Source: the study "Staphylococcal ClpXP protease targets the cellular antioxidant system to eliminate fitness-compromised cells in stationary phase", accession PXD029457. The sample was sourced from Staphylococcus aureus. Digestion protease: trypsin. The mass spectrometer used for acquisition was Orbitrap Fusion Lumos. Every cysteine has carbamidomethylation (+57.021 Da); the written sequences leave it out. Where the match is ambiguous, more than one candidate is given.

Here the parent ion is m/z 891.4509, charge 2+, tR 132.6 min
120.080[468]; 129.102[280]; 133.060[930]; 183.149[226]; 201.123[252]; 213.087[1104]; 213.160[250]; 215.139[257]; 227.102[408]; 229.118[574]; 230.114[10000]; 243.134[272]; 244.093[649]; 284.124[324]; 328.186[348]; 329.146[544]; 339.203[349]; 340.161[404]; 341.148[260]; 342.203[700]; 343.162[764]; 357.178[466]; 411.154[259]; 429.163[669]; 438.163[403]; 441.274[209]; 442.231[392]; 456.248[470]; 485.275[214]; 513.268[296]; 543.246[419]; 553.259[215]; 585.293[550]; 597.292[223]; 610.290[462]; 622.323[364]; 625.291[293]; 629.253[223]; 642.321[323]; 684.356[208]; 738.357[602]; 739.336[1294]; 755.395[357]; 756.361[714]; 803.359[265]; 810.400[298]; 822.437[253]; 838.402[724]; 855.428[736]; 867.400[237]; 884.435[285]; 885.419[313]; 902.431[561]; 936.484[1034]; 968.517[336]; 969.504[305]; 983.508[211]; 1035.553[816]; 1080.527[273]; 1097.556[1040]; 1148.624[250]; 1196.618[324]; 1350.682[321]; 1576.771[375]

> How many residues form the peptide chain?
Length: 17 residues.

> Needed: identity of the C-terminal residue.
Asparagine [N].

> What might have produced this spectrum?
GGVDLANEVLEVIDQPN (99%)

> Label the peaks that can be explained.
m/z 133.060: y1
m/z 201.123: DL-CO internal
m/z 213.087: y2-NH3
m/z 213.160: VL internal
m/z 215.139: LE-CO internal
m/z 229.118: DL internal
m/z 230.114: y2
m/z 243.134: LE internal
m/z 244.093: NE internal
m/z 328.186: VDL internal
m/z 329.146: b4
m/z 340.161: y3-H2O
m/z 341.148: y3-NH3
m/z 342.203: EVL internal
m/z 343.162: NEV internal
m/z 357.178: IDQ internal
m/z 441.274: VLEV internal
m/z 442.231: b5
m/z 456.248: NEVL internal
m/z 485.275: a6
m/z 513.268: b6
m/z 610.290: b7-NH3
m/z 739.336: b8-NH3
m/z 756.361: b8
m/z 838.402: b9-NH3
m/z 855.428: b9
m/z 968.517: b10
m/z 1080.527: b11-NH3
m/z 1097.556: b11
m/z 1196.618: b12

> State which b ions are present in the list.
b4, b5, b6, b8, b9, b10, b11 and b12.